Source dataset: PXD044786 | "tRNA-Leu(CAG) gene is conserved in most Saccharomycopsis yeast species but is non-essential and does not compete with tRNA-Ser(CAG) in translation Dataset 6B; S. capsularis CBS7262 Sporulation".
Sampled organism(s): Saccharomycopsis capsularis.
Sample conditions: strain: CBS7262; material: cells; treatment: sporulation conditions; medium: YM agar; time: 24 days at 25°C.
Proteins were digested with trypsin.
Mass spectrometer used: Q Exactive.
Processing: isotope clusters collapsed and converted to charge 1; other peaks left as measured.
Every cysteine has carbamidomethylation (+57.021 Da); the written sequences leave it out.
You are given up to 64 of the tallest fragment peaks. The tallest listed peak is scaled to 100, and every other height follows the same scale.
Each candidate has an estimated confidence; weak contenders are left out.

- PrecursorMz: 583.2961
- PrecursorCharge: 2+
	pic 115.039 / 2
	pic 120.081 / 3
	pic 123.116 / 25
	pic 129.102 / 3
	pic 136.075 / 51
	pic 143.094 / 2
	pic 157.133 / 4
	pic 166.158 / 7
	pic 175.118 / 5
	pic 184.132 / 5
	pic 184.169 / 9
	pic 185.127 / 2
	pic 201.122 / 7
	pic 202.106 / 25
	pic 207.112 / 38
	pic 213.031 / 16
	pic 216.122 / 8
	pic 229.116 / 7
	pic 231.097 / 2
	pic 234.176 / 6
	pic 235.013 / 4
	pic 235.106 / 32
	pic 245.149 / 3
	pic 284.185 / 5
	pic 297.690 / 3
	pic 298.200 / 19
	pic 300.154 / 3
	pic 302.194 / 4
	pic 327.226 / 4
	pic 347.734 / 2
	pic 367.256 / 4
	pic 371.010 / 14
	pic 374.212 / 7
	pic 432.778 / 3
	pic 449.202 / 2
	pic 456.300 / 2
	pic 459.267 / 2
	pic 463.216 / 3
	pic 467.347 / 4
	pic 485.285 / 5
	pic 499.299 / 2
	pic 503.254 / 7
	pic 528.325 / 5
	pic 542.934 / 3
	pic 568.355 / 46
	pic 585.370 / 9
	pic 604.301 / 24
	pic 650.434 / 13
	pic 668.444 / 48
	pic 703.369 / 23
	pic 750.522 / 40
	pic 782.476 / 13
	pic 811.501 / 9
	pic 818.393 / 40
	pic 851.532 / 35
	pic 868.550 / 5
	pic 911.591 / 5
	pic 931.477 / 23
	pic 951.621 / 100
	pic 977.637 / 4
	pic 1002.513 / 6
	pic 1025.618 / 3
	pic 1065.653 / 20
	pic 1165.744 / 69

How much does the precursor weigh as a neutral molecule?
Mass (neutral) 1164.578 Da, computed as (m/z − 1.00728) × 2.

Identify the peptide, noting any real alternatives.
  YAIDVTEQAR (prob. 0.99)

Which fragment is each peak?
175.118 y1; 374.212 y3; 503.254 y4; 604.301 y5; 703.369 y6; 818.393 y7; 931.477 y8; 1002.513 y9; 235.106 b2; 463.216 b4; 207.112 a2; 300.154 internal AID; 136.075 imm. Y

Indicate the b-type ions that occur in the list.
b2 and b4.

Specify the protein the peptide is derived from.
Chaperone ATPase (DASC09_013090, A0AAV5QGY0, Saccharomycopsis crataegensis), residues 171 to 180.

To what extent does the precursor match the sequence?
Theoretical m/z 583.2960; mass error +0.1 ppm.